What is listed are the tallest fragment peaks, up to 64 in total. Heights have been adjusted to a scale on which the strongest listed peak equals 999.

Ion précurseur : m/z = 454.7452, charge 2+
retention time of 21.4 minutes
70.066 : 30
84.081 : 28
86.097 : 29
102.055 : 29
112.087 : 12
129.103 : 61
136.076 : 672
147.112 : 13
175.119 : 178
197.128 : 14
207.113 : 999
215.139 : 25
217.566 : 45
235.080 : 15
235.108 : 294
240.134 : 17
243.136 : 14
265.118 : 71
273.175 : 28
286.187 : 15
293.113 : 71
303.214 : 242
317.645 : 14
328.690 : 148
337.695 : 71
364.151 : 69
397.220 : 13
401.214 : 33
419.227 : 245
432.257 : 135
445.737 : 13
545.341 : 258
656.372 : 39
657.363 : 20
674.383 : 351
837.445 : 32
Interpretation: AYELEKR 99%
Monoisotopic mass: 907.4763 Da; Precursor mass error: -0.5 ppm; Bond coverage: 6 of 6; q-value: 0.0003; Residues the ladder does not order: none
Annotation:
175.119  y1 +R
303.214  y2 +K
432.257  y3 +E
545.341  y4 +L
273.175  y4^2
674.383  y5 +E
337.695  y5^2
837.445  y6 +Y
419.227  y6^2
235.108  b2 +AY
364.151  b3 +E
286.187  y2-NH3
656.372  y5-H2O
657.363  y5-NH3
328.690  y5-H2O^2
207.113  a2
445.737  precursor-H2O^2
215.139  internal EL-CO
243.136  internal EL
265.118  internal YE-CO
293.113  internal YE
84.081  imm. K-NH3
86.097  imm. L/I
102.055  imm. E
112.087  imm. R-NH3
136.076  imm. Y

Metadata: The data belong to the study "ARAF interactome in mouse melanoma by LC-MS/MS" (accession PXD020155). Sample origin: Mus musculus. The sample: strain: NRAS-mutated mouse melanoma cells; material: cultured melanoma cells; medium: HAM F-12 with 10% fetal bovine serum; extract: anti-ARAF immunoprecipitation, on-bead tryptic digest. Proteins were proteolysed with trypsin. Instrument = Q Exactive HF-X; fragmentation = HCD.